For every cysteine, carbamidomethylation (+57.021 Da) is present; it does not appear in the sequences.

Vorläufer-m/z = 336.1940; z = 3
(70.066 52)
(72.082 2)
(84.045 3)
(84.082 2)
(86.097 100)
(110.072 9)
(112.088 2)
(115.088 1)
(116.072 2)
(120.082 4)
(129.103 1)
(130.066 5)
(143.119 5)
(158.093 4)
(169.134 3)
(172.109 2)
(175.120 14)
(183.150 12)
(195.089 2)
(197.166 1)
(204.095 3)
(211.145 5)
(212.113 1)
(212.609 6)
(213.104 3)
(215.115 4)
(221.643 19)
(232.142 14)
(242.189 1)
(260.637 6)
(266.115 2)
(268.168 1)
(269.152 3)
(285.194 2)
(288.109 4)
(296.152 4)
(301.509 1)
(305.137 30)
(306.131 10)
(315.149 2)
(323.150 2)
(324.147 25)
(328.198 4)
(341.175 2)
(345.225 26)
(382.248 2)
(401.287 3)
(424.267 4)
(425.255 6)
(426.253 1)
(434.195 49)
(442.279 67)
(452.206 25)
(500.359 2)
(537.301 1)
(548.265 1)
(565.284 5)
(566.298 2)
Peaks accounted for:
| m/z | ion |
|---|---|
| 175.120 | y1 |
| 232.142 | y2 |
| 345.225 | y3 |
| 442.279 | y4 |
| 221.643 | y4^2+ |
| 324.147 | b2 |
| 452.206 | b3 |
| 158.093 | y1-17 |
| 215.115 | y2-17 |
| 328.198 | y3-17 |
| 424.267 | y4-18 |
| 425.255 | y4-17 |
| 434.195 | b3-18 |
| 548.265 | b4-17 |
| 296.152 | a2 |
| 183.150 | int. IP-28 |
| 211.145 | int. IP |
| 268.168 | int. PLG |
| 315.149 | int. WQ |
| 70.066 | imm P |
| 84.045 | imm Q-17 |
| 86.097 | imm L/I |
| 110.072 | imm H |
| 112.088 | imm R-17 |
Likeliest peptide: HWQIPLGR - 99%
Elemental formula: C47H71N15O10
Error: +9.3 ppm
Cleavages seen: 6 of 7
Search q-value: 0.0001
Organism: Homo sapiens
Measured neutral mass: 1005.560 Da
Order not fixed by the main ion series: H1-W2

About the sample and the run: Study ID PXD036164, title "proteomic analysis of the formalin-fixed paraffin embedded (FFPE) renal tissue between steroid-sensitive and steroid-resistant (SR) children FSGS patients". The sample is from Homo sapiens. The sample was digested using trypsin. MS/MS on Q Exactive HF, fragmentation by HCD.